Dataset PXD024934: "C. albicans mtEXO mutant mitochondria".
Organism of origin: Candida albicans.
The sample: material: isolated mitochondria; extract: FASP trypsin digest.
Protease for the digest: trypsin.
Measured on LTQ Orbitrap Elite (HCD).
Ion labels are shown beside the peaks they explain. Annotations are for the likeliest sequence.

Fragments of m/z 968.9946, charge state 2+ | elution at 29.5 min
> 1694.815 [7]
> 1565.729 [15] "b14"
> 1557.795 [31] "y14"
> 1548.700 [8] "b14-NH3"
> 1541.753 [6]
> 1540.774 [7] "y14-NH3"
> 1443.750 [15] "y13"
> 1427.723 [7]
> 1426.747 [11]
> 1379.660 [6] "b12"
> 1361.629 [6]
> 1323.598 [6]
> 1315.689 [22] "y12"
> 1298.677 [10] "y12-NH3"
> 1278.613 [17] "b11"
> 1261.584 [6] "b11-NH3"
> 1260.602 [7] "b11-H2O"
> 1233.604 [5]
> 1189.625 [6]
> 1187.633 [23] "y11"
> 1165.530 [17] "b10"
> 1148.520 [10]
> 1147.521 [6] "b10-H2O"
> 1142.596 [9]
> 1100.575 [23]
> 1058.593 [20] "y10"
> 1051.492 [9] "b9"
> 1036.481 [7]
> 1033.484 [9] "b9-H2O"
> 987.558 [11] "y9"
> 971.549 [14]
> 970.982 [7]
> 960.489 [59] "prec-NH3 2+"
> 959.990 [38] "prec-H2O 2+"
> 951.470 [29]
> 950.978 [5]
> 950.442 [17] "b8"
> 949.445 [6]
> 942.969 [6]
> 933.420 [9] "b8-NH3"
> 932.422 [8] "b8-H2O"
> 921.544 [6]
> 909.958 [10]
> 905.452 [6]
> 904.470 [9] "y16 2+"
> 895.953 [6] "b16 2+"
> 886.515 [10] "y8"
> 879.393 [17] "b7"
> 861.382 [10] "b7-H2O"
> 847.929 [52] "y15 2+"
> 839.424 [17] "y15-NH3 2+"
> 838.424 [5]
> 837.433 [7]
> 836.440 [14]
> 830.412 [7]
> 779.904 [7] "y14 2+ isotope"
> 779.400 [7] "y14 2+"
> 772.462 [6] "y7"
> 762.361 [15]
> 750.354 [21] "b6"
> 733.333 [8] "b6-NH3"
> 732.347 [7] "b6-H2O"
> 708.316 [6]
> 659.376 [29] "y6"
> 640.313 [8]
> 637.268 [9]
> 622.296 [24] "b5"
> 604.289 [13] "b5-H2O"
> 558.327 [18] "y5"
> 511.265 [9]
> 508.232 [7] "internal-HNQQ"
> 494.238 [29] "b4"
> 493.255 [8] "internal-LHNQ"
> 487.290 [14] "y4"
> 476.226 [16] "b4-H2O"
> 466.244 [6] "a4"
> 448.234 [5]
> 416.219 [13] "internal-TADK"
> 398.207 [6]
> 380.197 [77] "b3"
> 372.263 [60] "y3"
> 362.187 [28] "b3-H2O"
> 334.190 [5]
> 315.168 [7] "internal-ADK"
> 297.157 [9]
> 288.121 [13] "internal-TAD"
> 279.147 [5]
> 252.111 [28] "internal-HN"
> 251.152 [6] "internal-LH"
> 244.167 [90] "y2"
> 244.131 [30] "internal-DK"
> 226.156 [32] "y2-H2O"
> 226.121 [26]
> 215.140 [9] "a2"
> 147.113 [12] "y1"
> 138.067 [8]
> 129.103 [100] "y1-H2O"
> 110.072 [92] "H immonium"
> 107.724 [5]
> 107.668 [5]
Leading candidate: ELHNQQEATNITADKPK
Reliability: very strong
Next best: none found
Modifications: none
Theoretical neutral mass: 1935.9650 Da
Precursor mass error: +5.0 ppm
Explained intensity: 79%
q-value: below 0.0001
From protein: Mcu1p (MCU1, Q5AKZ4)
Position in protein: 248-264
Stretches of unproven order: none